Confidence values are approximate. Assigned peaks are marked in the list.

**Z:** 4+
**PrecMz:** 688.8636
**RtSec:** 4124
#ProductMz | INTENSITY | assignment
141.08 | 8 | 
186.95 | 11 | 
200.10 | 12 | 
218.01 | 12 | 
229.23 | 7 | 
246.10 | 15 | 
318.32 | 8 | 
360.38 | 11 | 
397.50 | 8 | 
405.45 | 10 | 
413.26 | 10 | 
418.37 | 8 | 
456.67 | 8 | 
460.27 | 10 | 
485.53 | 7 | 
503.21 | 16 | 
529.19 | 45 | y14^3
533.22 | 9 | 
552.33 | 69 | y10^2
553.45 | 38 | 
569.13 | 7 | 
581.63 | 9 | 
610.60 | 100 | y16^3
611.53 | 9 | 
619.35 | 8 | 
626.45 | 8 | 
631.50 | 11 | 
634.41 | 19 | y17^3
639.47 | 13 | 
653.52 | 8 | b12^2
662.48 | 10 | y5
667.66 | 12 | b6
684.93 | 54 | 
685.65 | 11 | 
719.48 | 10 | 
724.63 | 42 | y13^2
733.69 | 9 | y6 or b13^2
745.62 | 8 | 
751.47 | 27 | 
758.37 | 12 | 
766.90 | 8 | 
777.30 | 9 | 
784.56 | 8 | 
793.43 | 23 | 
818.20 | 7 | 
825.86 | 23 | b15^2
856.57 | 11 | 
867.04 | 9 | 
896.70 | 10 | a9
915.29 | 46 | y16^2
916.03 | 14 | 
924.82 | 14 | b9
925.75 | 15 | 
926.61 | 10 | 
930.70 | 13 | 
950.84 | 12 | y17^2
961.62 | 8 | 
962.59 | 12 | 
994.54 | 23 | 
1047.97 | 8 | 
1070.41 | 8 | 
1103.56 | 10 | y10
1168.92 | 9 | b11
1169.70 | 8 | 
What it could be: {"RAVLLNVSAPFHC(cam)ALMAPAAEAMRR": "99%"}
Modified residues: carbamidomethylation on C13
Molecular formula: C119H198N38O31S3
Calculated monoisotopic mass: 2751.4247 Da
Precursor error: +0.2 ppm
Share of listed intensity explained: 43%
Backbone bonds with an ion: 7 of 24
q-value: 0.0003
Source protein: Malonyl CoA-acyl carrier protein transacylase (fabD, A0AAX3WK24)
Position in protein: 193-217
Protein's organism: Methylorubrum extorquens
Order taken from the database: R1-N6, V7-S8, P10-F11, C13-L15, M16-A20, E21-R25

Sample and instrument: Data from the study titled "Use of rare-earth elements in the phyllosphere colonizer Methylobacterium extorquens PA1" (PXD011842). Organism(s): Methylorubrum extorquens PA1. Cells lysed in 8 M urea by sonication, reduced with TCEP, alkylated with iodoacetamide, trypsin-digested, C18-desalted; nanoLC on a 50 cm EASY-Spray C18 column, Orbitrap Fusion DDA top-speed with HCD and ion-trap MS2. Sample conditions: strain: PA1; material: bacterial cells. Cleaved with trypsin. For these measurements the instrument was Orbitrap Fusion and fragmentation was done by HCD. MS2 resolution: low (0.5 m/z tolerance).